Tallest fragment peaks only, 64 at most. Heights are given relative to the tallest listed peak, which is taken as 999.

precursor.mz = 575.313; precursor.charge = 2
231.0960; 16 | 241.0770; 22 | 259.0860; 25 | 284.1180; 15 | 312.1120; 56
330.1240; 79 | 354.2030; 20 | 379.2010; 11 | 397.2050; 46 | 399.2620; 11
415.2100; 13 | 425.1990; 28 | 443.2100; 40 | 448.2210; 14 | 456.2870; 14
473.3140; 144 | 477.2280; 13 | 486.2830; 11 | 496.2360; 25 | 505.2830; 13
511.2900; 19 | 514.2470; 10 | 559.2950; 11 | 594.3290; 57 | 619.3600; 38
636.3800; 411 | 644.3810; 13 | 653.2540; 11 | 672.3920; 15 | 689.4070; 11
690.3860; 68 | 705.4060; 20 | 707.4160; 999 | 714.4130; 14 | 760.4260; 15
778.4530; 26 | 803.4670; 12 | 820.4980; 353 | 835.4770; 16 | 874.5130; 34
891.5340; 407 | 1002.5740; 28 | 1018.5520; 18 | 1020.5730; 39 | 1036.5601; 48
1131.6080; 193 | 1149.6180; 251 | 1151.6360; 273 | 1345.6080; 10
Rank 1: EEAIAYGRKL
How sure: 0.99
Runners-up: none found
PTMs: none; Calculated mass: 1148.6190 Da; Matched intensity: 79%; Cleavages seen: 6 of 9; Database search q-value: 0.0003; Protein match: Transaldolase (TALDO1, P37837); Residues: 63-72; Species: Homo sapiens; Residues whose order the peaks leave open: G7-L10
What each peak is: y4 = 473.3140 | y5 = 636.3800 | y6 = 707.4160 | y6++ = 354.2030 | y7 = 820.4980 | y8 = 891.5340 | y9 = 1020.5730 | b2 = 259.0860 | b3 = 330.1240 | b4 = 443.2100 | b5 = 514.2470 | y3-NH3 = 399.2620 | y4-NH3 = 456.2870 | y5-NH3 = 619.3600 | y6-NH3 = 690.3860 | y7-NH3 = 803.4670 | y8-NH3 = 874.5130 | y9-H2O = 1002.5740 | b2-H2O = 241.0770 | b3-H2O = 312.1120 | b4-H2O = 425.1990 | b5-H2O = 496.2360 | a2 = 231.0960 | a4 = 415.2100 | precursor = 1149.6180 | AYGR internal = 448.2210 | YGRK internal = 505.2830

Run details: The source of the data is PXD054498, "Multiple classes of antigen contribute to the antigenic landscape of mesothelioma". In terms of species, the sample is from Homo sapiens. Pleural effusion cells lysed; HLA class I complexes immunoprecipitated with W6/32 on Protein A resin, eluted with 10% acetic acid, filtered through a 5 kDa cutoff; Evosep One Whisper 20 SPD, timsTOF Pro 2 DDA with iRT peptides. Conditions of this sample: material: pleural effusion cells; clinical group: epithelioid malignant pleural mesothelioma; extract: HLA class I peptides (W6/32 immunoprecipitation). Take into account that no protease digestion was applied to these peptides. The mass spectrometer was Bruker Daltonics timsTOF series.